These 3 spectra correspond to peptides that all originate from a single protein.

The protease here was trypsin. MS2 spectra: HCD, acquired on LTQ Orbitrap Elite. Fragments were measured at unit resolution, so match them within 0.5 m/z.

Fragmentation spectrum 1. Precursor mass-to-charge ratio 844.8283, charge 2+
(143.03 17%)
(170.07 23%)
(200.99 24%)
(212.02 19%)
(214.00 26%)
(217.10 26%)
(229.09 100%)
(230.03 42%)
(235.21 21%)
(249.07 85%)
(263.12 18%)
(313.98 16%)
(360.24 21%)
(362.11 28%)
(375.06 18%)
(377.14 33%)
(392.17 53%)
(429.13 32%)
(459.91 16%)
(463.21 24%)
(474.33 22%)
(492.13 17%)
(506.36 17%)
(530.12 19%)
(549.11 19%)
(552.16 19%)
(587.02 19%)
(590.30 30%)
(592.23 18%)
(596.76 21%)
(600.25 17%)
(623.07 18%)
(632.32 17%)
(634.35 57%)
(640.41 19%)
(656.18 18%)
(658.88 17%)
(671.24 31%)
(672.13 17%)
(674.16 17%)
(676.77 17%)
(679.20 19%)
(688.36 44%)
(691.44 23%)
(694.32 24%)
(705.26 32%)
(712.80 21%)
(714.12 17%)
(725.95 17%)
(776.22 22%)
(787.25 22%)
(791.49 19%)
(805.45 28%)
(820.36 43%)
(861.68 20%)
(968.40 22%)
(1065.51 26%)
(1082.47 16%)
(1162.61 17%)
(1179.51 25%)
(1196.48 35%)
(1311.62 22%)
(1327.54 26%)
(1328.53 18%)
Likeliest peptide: NNYNQADFDNMIDD - 99%
Peak identities:
| m/z | ion |
|---|---|
| 229.09 | b2 |
| 249.07 | y2 |
| 634.35 | b5 |
| 392.17 | b3 |
| 688.36 | b6-NH3 |
| 820.36 | b7 |
| 1196.48 | b10 |
| 705.26 | b6 |
| 362.11 | y3 |
| 1327.54 | b11 |
| 1179.51 | b10-NH3 |
| 212.02 | b2-NH3 |
| 1328.53 | b11 iso1 |
| 375.06 | b3-NH3 |
| 506.36 | b4 |
| 1082.47 | b9 |

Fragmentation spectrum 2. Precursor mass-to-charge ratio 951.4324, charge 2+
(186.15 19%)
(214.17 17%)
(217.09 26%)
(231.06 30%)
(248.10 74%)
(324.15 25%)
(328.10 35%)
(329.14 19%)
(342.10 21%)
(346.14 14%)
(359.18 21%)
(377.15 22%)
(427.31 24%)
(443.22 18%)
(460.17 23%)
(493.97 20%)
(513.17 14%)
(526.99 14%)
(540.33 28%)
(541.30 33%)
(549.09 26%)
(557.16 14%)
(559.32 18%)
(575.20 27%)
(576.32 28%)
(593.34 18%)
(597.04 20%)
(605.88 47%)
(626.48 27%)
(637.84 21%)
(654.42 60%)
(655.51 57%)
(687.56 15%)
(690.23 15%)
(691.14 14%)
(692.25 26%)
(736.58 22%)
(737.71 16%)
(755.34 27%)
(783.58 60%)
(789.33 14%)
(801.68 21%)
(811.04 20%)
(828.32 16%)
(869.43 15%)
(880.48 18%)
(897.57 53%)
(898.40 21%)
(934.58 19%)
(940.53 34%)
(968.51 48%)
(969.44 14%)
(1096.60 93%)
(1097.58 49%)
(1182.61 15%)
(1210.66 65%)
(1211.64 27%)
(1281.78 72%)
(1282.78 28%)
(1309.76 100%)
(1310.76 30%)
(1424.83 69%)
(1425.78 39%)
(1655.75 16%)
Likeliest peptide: NGRVNIENAQNVDTEND - 99%
Peak identities:
| m/z | ion |
|---|---|
| 1309.76 | b12 |
| 1096.60 | b10 |
| 248.10 | y2 |
| 1424.83 | b13 |
| 1210.66 | b11 |
| 654.42 | b6 |
| 783.58 | b7 |
| 897.57 | b8 |
| 1097.58 | b10 iso1 |
| 968.51 | b9 |
| 605.88 | b11++ |
| 1425.78 | b13 iso1 |
| 328.10 | b3 |
| 541.30 | b5 |
| 1310.76 | b12 iso1 |
| 576.32 | y5-NH3 |
| 575.20 | y5-H2O |
| 626.48 | a6 |
| 1211.64 | b11 iso1 |
| 692.25 | y6 |
| 427.31 | b4 |
| 460.17 | y4-H2O |
| 377.15 | y3 |
| 898.40 | b8 iso1 |
| 359.18 | y3-H2O |
| 593.34 | y5 |
| 880.48 | b8-NH3 |
| 1182.61 | a11 |
| 789.33 | y7-NH3 |
| 969.44 | b9 iso1 |

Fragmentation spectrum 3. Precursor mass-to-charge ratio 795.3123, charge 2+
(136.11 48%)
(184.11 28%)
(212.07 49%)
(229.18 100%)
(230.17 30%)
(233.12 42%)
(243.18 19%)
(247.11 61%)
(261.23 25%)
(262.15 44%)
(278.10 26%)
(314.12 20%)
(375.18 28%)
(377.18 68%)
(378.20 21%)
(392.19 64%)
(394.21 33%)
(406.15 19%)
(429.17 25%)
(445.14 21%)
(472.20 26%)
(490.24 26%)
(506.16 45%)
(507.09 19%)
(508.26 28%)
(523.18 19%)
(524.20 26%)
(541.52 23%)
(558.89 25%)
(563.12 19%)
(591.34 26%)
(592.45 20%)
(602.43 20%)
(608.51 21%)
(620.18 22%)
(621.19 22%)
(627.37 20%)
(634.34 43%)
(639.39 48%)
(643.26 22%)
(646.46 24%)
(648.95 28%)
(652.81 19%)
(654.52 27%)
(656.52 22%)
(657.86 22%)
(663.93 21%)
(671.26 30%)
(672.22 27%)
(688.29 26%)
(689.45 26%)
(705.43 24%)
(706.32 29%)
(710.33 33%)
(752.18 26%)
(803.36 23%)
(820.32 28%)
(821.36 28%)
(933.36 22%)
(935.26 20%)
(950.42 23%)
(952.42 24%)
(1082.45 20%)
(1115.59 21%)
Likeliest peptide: NNYNQADFDNM(ox)ID - 99%
Peak identities:
| m/z | ion |
|---|---|
| 229.18 | b2 |
| 392.19 | b3 |
| 247.11 | y2 |
| 212.07 | b2-NH3 |
| 136.11 | immonium Y |
| 506.16 | b4 |
| 634.34 | b5 |
| 394.21 | y3 |
| 820.32 | b7 |
| 375.18 | b3-NH3 |
| 508.26 | y4 |
| 688.29 | b6-NH3 |
| 490.24 | y4-H2O |
| 705.43 | b6 |
| 803.36 | b7-NH3 |
| 950.42 | b8-NH3 |
| 1082.45 | b9 |
| 507.09 | b4 iso1 |

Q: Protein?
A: Uncharacterized protein (Ccel_0254, B8I561, Ruminiclostridium cellulolyticum).

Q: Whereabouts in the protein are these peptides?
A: NNYNQADFDNMID (72-84), NNYNQADFDNMIDD (72-85), NGRVNIENAQNVDTEND (298-314).

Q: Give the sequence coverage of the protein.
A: 31 of 400 residues; coverage 8%.